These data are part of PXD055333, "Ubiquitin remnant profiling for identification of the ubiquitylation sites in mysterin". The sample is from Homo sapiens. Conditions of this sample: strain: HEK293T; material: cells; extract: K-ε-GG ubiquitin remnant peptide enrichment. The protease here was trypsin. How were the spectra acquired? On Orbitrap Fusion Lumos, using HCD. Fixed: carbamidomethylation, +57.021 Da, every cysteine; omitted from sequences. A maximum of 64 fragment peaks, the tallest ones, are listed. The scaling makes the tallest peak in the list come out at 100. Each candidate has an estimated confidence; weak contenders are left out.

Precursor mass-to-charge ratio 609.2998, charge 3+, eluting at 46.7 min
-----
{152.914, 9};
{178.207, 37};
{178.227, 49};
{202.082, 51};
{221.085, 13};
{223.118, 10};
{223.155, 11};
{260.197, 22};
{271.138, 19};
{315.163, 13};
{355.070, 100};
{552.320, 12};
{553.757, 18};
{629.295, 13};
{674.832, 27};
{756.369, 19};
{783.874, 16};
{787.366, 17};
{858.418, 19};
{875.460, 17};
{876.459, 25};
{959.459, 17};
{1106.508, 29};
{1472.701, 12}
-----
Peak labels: b2 at 202.082, b3 at 315.163, y10 2+ at 553.757, y5 at 629.295, y11 2+ at 674.832, y12 2+ at 756.369, y7 at 787.366, y8 at 858.418, y9 at 959.459, y10 at 1106.508
Candidate: SNLYK(+114.04)FTASASHTER
Chance of being right: 99%
Competing matches: none
Chemical formula: C78H120N24O27 | Precursor error: +1.1 ppm | Protein: E3 SUMO-protein ligase ZNF451 (ZNF451, Q9Y4E5) | Residues the ladder does not order: S1-N2, S9-A10, S11-R15